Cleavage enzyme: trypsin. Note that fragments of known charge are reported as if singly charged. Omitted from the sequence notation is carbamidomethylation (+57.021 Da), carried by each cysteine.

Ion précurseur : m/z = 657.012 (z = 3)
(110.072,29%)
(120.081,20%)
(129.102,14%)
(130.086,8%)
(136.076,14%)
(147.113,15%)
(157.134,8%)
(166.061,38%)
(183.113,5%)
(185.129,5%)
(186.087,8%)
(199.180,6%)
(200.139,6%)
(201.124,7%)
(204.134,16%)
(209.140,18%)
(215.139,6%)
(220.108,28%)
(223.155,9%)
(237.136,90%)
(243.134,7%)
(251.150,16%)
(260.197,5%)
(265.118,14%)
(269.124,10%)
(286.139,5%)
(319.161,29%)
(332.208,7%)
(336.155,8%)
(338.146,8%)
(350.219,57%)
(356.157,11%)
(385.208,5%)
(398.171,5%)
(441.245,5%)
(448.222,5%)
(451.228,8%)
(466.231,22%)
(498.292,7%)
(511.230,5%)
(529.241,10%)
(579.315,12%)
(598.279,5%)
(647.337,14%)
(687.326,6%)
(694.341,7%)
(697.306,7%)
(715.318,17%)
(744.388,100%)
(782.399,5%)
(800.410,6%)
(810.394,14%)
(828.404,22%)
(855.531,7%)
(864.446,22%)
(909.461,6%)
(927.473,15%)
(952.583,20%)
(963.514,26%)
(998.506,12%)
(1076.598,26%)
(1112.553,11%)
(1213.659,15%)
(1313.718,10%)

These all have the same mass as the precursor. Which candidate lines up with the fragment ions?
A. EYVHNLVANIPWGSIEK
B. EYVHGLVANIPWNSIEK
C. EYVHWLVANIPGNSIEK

C fits best. Counting the matched b and y ions gives 3 for A, 2 for B and 9 for C.

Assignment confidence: secure
Marked peaks:
* 744.39 = y(7)
* 110.07 = imm H
* 828.40 = b(6)
* 715.32 = b(5)
* 147.11 = y(1)
* 927.47 = b(7)
* 136.08 = imm Y
* 265.12 = a(2)
* 129.10 = y(1)-H2O
* 810.39 = b(6)-H2O
* 647.34 = y(6)
* 998.51 = b(8)
* 1112.55 = b(9)
* 356.16 = internal PGNS
* 269.12 = internal PGN
* 529.24 = b(4)
* 130.09 = y(1)-NH3
* 697.31 = b(5)-H2O
* 909.46 = b(7)-H2O
* 800.41 = a(6)
* 687.33 = a(5)
* 598.28 = internal PGNSIE
* 511.23 = b(4)-H2O